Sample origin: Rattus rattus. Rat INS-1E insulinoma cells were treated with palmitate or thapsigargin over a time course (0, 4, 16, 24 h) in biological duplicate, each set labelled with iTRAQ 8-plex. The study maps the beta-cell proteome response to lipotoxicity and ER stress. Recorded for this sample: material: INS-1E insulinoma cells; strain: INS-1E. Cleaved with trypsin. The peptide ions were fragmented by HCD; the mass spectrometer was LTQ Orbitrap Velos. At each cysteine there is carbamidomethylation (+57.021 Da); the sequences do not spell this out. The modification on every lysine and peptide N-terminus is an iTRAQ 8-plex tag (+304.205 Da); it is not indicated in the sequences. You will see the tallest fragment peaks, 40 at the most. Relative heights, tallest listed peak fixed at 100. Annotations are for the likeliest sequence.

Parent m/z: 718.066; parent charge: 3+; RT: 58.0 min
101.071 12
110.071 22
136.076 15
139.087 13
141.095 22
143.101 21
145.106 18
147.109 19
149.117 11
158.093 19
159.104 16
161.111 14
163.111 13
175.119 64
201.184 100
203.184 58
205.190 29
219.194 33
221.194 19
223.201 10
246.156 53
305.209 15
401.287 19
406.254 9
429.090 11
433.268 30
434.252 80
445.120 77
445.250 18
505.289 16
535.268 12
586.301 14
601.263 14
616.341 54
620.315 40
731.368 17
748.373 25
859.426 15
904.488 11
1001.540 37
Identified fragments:
mz,ion
175.119,y1
246.156,y2
616.341,y5
731.368,y6
859.426,y7
434.252,b1
505.289,b2
620.315,b3
748.373,b4
158.093,y1-NH3
406.254,a1
101.071,Imm-Q
305.209,tag ion
Sequence: EADQLKQDLQEAR [almost certain]
PTMs: only the fixed ones
Chemical formula: C77[13C]14H154N26[15N]2O31
Monoisotopic mass: 2151.1745 Da
Bond coverage: 9 of 12
Source protein: Merlin (Nf2, Q63648)
Protein positions: 446-458
Measured neutral mass: 2151.176 Da
Stretches of unproven order: L5-K6, L9-E11